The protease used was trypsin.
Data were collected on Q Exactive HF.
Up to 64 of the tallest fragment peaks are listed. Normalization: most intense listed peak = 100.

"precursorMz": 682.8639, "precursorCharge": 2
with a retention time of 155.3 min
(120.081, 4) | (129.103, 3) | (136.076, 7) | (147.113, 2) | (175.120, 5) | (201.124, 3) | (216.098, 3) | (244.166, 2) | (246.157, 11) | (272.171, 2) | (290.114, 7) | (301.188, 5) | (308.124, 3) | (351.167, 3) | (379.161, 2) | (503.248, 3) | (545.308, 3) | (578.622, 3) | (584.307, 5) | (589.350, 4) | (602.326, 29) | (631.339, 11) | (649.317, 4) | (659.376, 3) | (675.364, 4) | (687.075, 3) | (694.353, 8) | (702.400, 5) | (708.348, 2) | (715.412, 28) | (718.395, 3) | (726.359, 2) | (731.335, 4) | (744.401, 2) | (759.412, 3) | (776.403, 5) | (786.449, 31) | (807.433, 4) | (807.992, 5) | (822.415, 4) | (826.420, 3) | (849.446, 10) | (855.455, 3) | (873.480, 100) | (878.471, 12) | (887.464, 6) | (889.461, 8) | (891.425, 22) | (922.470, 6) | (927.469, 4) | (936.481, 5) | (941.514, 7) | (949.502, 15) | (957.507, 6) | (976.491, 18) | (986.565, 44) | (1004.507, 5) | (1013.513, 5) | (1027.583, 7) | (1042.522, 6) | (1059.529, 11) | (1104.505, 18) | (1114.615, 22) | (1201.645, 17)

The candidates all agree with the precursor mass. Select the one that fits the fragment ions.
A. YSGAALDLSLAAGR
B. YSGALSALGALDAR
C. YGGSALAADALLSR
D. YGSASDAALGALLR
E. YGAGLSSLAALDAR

B
The b and y ions that match come to 6 for A, 12 for B, 2 for C, 5 for D and 4 for E.

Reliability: 99%
Peak identities: 873.480 (y9), 986.565 (y10), 786.449 (y8), 602.326 (y6), 715.412 (y7), 1114.615 (y12), 1201.645 (y13), 246.157 (y2), 136.076 (Imm-Y), 290.114 (b3-H2O), 175.120 (y1), 308.124 (b3), 201.124 (int LS), 351.167 (a4), 545.308 (y5), 216.098 (int SGA), 379.161 (b4)